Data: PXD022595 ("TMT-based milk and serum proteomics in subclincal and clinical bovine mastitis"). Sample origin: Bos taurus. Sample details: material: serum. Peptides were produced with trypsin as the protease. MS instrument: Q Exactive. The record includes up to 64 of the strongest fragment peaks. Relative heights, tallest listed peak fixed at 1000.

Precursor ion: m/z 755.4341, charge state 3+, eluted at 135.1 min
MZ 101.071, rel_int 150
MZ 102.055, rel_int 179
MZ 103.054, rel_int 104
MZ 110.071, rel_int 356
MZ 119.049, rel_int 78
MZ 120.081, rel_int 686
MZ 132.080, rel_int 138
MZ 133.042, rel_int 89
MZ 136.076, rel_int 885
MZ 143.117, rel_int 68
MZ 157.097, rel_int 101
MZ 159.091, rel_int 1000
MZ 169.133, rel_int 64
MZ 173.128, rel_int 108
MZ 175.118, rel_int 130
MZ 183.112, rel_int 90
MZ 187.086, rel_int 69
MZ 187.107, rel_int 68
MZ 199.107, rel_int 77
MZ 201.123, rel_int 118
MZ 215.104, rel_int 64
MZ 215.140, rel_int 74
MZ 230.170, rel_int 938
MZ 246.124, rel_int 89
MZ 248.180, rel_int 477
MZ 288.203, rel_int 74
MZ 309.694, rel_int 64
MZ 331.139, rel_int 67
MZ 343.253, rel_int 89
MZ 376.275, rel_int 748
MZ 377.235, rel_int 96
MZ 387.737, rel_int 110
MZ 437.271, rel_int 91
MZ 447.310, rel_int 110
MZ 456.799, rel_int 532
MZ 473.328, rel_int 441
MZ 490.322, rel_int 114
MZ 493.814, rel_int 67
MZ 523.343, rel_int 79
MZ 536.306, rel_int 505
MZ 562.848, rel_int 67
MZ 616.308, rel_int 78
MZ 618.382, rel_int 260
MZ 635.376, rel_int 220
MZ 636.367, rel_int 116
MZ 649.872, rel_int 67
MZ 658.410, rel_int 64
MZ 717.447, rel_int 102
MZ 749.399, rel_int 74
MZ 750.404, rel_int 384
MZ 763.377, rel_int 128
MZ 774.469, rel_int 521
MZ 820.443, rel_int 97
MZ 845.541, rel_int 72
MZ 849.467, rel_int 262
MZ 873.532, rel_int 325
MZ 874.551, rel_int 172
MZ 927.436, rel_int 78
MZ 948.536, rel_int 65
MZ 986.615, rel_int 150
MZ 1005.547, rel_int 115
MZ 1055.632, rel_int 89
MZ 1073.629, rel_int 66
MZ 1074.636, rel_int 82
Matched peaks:
376.275: y1
536.306: y2
635.376: y3
750.404: y4
849.467: y5
948.536: y6
1005.547: y7
377.235: b1
490.322: b2
618.382: b3
717.447: b4
774.469: b5
873.532: b6
986.615: b7
1055.632: b8-H2O
845.541: a6
157.097: internal VG
173.128: internal IS-CO
183.112: internal IS-H2O
187.107: internal VD-CO
201.123: internal IS
215.104: internal VD
331.139: internal SWG
101.071: Q immonium
120.081: F immonium
133.042: C(cam) immonium
159.091: W immonium
230.170: whole tag
Top candidate: (+229.16)-FIQVGVISWGVVDVC(+57.02)K(+229.16)
Conf.: firm
Alternative assignments: none
Mass error: +0.0 ppm; Share of listed intensity explained: 58%; Taxon: Bos taurus; Measured neutral mass: 2263.280 Da